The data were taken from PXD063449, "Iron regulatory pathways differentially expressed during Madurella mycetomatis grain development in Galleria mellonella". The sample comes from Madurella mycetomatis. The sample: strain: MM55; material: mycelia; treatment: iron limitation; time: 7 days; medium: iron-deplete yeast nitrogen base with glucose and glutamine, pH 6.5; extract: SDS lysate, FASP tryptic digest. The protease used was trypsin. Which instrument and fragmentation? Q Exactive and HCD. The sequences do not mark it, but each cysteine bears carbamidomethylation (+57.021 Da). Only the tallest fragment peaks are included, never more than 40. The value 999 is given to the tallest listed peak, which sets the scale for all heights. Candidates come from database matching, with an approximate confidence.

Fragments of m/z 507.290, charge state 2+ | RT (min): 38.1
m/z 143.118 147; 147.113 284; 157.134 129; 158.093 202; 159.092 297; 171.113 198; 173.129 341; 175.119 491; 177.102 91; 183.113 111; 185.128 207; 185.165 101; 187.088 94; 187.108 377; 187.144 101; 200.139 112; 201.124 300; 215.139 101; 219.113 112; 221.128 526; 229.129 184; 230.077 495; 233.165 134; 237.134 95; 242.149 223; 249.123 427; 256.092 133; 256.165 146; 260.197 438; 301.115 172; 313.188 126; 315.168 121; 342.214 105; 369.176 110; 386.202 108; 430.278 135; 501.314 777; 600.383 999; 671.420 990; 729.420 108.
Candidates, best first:
1. GGDLAVAALAR | almost certain, 99%
Calculated mass: 1012.5665 Da
Matched intensity: 54%
Cleavages seen: 6 of 10
Protein match: pyridoxal 5'-phosphate synthase (glutamine hydrolyzing) (MMYC01_203934, A0A175WCW2)
Residues: 192-202
Taxon: Madurella mycetomatis
Ions assigned: 143.12: AV-CO internal; 157.13: LA-CO internal; 158.09: y1-NH3; 171.11: AV internal; 175.12: y1; 185.13: LA internal; 229.13: y2-NH3; 230.08: b3; 242.15: AVA internal; 256.17: AAL internal; 313.19: AVAA internal; 342.21: y3-NH3; 430.28: y4; 501.31: y5; 600.38: y6; 671.42: y7